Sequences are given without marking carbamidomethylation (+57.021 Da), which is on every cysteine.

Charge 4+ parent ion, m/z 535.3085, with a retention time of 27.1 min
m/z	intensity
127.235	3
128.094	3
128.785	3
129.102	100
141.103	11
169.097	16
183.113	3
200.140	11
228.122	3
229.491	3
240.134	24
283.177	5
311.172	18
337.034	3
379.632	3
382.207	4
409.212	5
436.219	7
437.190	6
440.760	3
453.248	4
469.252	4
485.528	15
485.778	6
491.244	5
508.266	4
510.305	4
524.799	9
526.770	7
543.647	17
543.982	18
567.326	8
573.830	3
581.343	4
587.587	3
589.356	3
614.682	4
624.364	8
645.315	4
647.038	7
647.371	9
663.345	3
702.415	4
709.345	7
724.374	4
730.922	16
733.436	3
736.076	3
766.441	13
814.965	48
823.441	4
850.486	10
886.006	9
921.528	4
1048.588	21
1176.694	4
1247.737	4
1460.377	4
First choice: AKPAAAPAGGVAKPKVGKSRNY [firm]
Mods: none
Calculated monoisotopic mass: 2137.2120 Da
Matched intensity: 57%
Bonds covered: 13 of 21
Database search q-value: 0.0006
Protein match: Large ribosomal subunit protein eL6 (LOC113503104, A0A7E5WJ27)
Protein's organism: Trichoplusia ni
Observed mass: 2137.205 Da
Stretches of unproven order: A1-K2, G10-V11, P14-K15, G17-Y22
Explained peaks: 183.113 [b2-NH3], 200.140 [b2], 240.134 [int PAA], 311.172 [int PAAA], 382.207 [int PAGGV], 453.248 [int PAGGVA], 485.528 [y20++++], 485.778 [y20++++ isotope], 510.305 [b6], 524.799 [y9++], 543.647 [y16+++], 543.982 [y16+++ isotope], 567.326 [y17+++], 614.682 [y19+++], 624.364 [y11++], 647.038 [y20+++], 647.371 [y20+++ isotope], 702.415 [y13++], 724.374 [y6], 730.922 [y14++], 766.441 [y15++], 814.965 [y16++], 823.441 [y7], 850.486 [y17++], 886.006 [y18++], 921.528 [y19++], 1048.588 [y9], 1176.694 [y10], 1247.737 [y11]

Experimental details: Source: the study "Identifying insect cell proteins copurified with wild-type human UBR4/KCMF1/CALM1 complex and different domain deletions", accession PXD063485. The sample was sourced from Trichoplusia ni. The sample: strain: High Five cells; material: purified recombinant human UBR4/KCMF1/CALM1 complex with copurified insect proteins; extract: HisTrap affinity and size-exclusion purification. Digested with Asp-N. Run on Orbitrap Exploris 480, fragmented with HCD.